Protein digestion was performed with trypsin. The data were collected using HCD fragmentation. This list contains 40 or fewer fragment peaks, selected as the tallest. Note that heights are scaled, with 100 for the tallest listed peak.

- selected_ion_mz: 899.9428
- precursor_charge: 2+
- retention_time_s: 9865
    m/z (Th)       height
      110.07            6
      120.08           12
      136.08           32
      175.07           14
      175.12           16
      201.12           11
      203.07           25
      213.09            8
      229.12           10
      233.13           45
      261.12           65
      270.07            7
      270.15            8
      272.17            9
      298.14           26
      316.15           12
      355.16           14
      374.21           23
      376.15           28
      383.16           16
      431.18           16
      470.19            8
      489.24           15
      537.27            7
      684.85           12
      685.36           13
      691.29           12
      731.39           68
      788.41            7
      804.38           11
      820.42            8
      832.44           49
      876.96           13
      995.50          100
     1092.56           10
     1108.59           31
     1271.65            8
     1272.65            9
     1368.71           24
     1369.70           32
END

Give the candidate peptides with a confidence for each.
DSIDPYIYTPFGTGPR
ID confidence: 0.99

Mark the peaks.
120.08 imm F; 136.08 imm Y; 175.07 a2; 175.12 y1; 201.12 internal SI; 203.07 b2; 213.09 internal DP; 229.12 internal ID; 233.13 internal PY-CO; 261.12 internal PY; 272.17 y2; 298.14 b3-H2O; 316.15 b3; 374.21 internal PYI; 376.15 internal DPY; 431.18 b4; 489.24 internal IDPY; 537.27 internal PYIY; 684.85 y12(2+); 685.36 y12(2+) iso1; 691.29 b6; 731.39 y7; 804.38 b7; 832.44 y8; 995.50 y9; 1108.59 y10; 1271.65 y11; 1272.65 y11 iso1; 1368.71 y12; 1369.70 y12 iso1

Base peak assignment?
The peak at m/z 995.50 is assigned to y9, which represents the last 9 residues (YTPFGTGPR), charge 1+.

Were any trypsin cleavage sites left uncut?
There are none.

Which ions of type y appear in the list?
y1, y2, y7, y8, y9, y10, y11 and y12.